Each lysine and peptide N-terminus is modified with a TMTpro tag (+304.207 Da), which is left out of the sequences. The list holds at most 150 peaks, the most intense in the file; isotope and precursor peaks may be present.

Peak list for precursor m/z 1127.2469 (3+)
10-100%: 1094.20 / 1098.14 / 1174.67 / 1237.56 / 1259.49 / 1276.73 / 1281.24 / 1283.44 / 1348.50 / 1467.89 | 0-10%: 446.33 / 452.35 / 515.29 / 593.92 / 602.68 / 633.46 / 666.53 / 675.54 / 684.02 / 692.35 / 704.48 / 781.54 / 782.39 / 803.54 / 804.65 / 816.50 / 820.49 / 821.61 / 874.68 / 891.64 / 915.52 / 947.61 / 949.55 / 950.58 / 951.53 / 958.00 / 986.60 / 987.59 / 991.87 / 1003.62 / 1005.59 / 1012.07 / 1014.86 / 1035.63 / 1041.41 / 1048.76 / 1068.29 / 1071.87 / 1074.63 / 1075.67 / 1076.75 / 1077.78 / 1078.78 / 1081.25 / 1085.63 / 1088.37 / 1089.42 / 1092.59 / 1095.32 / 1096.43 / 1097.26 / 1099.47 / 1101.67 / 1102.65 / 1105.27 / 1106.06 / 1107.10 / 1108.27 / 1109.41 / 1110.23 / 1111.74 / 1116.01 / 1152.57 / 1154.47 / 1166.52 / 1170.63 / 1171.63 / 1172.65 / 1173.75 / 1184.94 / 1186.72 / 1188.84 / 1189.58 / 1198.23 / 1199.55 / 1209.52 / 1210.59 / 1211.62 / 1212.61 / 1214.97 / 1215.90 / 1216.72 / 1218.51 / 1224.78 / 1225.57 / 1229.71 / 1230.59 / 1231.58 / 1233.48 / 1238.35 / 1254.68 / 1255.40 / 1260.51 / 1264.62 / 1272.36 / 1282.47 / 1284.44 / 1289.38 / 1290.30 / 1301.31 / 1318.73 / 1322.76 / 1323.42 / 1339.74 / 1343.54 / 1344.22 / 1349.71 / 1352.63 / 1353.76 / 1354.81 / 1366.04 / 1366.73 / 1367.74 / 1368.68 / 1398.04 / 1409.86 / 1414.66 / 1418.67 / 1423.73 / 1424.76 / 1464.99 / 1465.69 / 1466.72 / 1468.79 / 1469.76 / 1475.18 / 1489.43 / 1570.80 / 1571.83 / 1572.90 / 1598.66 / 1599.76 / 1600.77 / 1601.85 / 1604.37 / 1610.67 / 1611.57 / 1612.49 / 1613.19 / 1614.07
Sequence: VWNVAENSYVETLFGHQDAVAALDALSR (99%)
Molecular formula: C145[13C]7H232N38[15N]2O47
Precursor error: +0.6 ppm
Matched intensity: 11%
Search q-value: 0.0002
Source protein: U3 small nucleolar RNA-interacting protein 2 (RRP9, O43818)
Protein's organism: Homo sapiens
Measured neutral mass: 3378.719 Da
Order not fixed by the main ion series: V1-N3, A5-E6, N7-Y9, V10-L13, D18-A19, A21-D24, A25-R28
Peak identities: y4 at 446.33, b3 at 704.48, b4 at 803.54, b4 isotope at 804.65, y8 at 816.50, y9 at 915.52, b6 at 1003.62, y11 at 1101.67, y11 isotope at 1102.65, y12-18 at 1211.62, y12 at 1229.71, y13 at 1366.73, b9 at 1367.74, b9 isotope at 1368.68, y14 at 1423.73, b24(2+) at 1467.89, y15 at 1570.80, y15 isotope at 1571.83

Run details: Organism(s): Homo sapiens. The sample: strain: HEK293T; material: cultured cells; extract: AHA-labelled newly synthesized proteins, streptavidin enrichment. Protease: trypsin. Acquired on Orbitrap Fusion Lumos with CID. Expect fragment mass errors of up to 0.5 m/z.